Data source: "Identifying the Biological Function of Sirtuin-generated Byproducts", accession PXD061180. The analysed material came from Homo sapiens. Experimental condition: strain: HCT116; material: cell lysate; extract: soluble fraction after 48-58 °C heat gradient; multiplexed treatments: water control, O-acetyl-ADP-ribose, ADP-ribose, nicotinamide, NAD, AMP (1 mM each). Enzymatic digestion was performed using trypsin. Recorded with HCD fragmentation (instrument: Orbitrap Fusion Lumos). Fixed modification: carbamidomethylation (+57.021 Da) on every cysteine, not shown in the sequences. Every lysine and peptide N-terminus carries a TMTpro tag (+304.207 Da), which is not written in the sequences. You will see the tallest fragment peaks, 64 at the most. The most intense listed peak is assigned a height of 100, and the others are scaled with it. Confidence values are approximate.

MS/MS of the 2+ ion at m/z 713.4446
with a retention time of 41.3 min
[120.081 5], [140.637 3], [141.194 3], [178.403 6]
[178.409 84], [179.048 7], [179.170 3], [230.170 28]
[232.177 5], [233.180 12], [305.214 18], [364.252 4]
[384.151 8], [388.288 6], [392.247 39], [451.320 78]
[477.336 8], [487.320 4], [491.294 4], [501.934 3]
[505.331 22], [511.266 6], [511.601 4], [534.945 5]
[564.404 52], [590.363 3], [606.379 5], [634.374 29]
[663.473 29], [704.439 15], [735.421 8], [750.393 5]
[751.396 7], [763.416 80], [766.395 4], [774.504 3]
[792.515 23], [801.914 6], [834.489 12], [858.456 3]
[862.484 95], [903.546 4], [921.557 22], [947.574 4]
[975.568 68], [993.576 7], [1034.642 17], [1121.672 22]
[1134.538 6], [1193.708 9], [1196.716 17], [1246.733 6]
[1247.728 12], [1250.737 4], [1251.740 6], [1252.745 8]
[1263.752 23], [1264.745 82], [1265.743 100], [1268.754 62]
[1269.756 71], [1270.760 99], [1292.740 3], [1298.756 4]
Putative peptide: SIEEVIK, good, 90%; or SLEEVLK, speculative, 5%
Molecular formula: C52[13C]14H114N10[15N]4O19
Monoisotopic mass: 1424.8736 Da
Precursor error: +0.8 ppm
Share of listed intensity explained: 46%
Order not fixed by the main ion series: none
Assignments under the best match:
tag ion	305.214
a1+	364.252
b1+	392.247
y1+	451.320
a2+	477.336
b2-H2O+	487.320
b2+	505.331
y2+	564.404
a3+	606.379
b3+	634.374
y3+	663.473
parent-H2O++	704.439
a4+	735.421
b4+	763.416
y4-H2O+	774.504
y4+	792.515
a5+	834.489
b5+	862.484
y5-H2O+	903.546
y5+	921.557
a6+	947.574
b6+	975.568
y6+	1034.642